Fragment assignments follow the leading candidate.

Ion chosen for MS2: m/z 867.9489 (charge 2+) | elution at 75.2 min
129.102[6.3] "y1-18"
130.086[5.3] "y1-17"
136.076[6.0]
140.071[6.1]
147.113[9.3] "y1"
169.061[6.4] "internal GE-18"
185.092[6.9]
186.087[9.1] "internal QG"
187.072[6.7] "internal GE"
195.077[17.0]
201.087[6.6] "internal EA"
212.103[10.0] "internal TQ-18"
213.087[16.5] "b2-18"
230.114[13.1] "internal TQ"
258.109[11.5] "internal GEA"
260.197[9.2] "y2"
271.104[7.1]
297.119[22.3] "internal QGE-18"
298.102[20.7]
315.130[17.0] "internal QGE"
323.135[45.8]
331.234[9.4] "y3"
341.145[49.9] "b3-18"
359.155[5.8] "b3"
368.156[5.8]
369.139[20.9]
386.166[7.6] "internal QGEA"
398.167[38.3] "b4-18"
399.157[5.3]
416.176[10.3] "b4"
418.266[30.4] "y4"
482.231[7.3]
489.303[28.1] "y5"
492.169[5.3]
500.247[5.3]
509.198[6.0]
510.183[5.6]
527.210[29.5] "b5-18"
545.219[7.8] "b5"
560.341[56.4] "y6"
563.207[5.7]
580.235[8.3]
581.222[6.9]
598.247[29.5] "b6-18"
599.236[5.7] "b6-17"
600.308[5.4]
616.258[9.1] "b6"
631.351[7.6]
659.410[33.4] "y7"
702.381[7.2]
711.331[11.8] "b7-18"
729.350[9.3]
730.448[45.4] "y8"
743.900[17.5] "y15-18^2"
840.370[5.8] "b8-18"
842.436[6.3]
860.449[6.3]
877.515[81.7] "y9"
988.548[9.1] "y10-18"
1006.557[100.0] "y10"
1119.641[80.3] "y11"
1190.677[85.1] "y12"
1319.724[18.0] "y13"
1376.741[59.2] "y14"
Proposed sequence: ETQGEALEFAVAASALK
Probability: 0.99
Modified residues: none | Elemental formula: C76H123N19O27 | Calculated mass: 1733.8836 Da | Intensity explained: 81% | Bonds covered: 14 of 16 | Organism: Segatella baroniae | Observed mass: 1733.883 Da | Residues the ladder does not order: E1-Q3

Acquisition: organism=Segatella baroniae B14. Conditions of this sample: strain: B14; material: cells; medium: M2-B. Peptides were generated by digestion with trypsin. Spectra were recorded on Q Exactive HF using HCD fragmentation.